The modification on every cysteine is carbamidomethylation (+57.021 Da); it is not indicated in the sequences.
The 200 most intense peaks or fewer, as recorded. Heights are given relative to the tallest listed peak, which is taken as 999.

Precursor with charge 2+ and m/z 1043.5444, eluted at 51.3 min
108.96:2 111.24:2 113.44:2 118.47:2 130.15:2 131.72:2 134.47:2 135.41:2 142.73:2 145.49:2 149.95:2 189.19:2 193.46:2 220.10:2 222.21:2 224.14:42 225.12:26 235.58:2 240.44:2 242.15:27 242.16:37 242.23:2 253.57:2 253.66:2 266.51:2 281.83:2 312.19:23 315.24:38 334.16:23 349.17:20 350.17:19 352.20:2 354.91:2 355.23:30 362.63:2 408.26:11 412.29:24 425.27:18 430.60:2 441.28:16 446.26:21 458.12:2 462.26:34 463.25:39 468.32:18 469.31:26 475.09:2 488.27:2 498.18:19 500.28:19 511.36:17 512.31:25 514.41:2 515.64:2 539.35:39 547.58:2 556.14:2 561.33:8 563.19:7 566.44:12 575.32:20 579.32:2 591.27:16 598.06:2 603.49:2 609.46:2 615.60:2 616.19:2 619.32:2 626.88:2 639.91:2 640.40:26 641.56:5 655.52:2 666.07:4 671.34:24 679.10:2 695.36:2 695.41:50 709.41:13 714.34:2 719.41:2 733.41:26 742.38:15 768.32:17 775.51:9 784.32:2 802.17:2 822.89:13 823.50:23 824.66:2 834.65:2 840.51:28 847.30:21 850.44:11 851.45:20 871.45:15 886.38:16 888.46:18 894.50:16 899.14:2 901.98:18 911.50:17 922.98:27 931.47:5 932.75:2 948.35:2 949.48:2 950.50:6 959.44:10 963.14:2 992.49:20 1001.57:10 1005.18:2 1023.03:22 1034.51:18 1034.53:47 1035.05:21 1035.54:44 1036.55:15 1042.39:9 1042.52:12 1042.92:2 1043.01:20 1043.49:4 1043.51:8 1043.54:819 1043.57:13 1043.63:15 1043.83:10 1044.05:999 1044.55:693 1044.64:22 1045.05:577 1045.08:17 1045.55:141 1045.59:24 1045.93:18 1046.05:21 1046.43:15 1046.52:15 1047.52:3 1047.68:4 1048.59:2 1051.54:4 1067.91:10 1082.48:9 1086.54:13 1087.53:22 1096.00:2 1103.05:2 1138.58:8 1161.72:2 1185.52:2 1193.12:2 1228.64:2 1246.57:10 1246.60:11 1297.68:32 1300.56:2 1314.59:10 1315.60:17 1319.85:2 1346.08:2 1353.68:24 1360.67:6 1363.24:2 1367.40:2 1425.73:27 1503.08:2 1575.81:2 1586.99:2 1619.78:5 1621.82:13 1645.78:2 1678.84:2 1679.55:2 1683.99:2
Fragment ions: [(1043.54, "p++"), (1034.53, "p-H2O++"), (1035.54, "p-NH3++ 13C"), (224.14, "b2-H2O+"), (539.35, "b5+"), (462.26, "y4+"), (355.23, "b3+"), (840.51, "b8+"), (242.15, "b2+"), (922.98, "y17++"), (733.41, "y7+"), (225.12, "b2-NH3+"), (640.40, "b6+"), (1353.68, "b12+"), (823.50, "b8-NH3+"), (1035.05, "p-NH3++"), (349.17, "y3+"), (468.32, "b4+"), (709.41, "b7-H2O+"), (1086.54, "y10+"), (1246.57, "y11+"), (561.33, "y5+"), (931.47, "y9-H2O+"), (949.48, "y9+")]
Possible sequences: {"IQIIATSLCHTDATVIDSK": "secure"}
Modifications: only the fixed ones; Monoisotopic mass: 2085.0776 Da; Precursor mass error: -1.6 ppm; Backbone bonds with an ion: 12 of 18; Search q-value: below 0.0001; Protein: All-trans-retinol dehydrogenase [NAD(+)] ADH4 (ADH4, P08319); Taxon: Homo sapiens; Precursor neutral mass: 2085.074 Da

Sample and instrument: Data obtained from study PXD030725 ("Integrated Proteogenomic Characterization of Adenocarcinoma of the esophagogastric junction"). The sample derives from Homo sapiens. For digestion, trypsin was used. Acquisition was done on autoflex.